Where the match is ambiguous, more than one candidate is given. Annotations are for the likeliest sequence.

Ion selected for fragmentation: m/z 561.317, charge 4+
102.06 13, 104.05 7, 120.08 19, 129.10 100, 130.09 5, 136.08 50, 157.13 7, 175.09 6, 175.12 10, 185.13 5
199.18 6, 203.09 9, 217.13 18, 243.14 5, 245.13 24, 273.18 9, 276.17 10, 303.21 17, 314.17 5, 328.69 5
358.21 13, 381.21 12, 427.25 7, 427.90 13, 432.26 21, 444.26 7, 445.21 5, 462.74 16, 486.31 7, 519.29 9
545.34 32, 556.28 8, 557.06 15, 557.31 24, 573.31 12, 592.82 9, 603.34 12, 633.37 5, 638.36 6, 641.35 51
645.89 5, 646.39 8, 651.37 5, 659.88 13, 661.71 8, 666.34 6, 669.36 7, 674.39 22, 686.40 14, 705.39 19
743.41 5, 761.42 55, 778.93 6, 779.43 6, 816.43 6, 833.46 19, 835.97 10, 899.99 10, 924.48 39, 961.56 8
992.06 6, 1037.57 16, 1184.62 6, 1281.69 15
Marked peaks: {"175.12": "y1 +R", "303.21": "y2 +K", "432.26": "y3 +E", "545.34": "y4 +L", "273.18": "y4++", "674.39": "y5 +E", "761.42": "y6 +S", "381.21": "y6++", "924.48": "y7 +Y", "462.74": "y7++", "1037.57": "y8 +I", "519.29": "y8++", "1184.62": "y9 +F", "592.82": "y9++", "1281.69": "y10 +P", "641.35": "y10++", "427.90": "y10+++", "705.39": "y11++ +K", "778.93": "y12++ +F", "557.31": "y13+++ +L", "899.99": "y14++ +E", "992.06": "y16++ +AL", "661.71": "y16+++", "444.26": "b4", "573.31": "b5 +E", "686.40": "b6 +L", "833.46": "b7 +F", "961.56": "b8 +K", "603.34": "b10++ +PF", "659.88": "b11++ +I", "328.69": "y5-H2O++", "743.41": "y6-H2O", "556.28": "b5-NH3", "669.36": "b6-NH3", "816.43": "b7-NH3", "651.37": "b11-NH3++", "557.06": "p-NH3++++", "157.13": "int. AL-CO", "175.09": "int. MA-CO", "185.13": "int. AL", "203.09": "int. MA", "217.13": "int. PF-CO", "243.14": "int. LE", "245.13": "int. PF", "276.17": "int. FK", "358.21": "int. PFI", "445.21": "int. MALE", "486.31": "int. LFKP", "102.06": "immonium E", "104.05": "immonium M", "120.08": "immonium F", "136.08": "immonium Y", "779.43": "y12++ 13C"}
Candidates:
#1 KMALELFKPFIYSELEKR	very strong, 99%
Explained intensity: 83%
Cleavages seen: 15 of 17
Organism: Nitratidesulfovibrio vulgaris

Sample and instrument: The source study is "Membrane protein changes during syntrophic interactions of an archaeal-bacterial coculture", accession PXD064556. Species listed for the study: Nitratidesulfovibrio vulgaris str. Hildenborough and Methanococcus maripaludis S2. The sample was digested using trypsin. Note that the data were acquired on Orbitrap Exploris 480 with HCD fragmentation.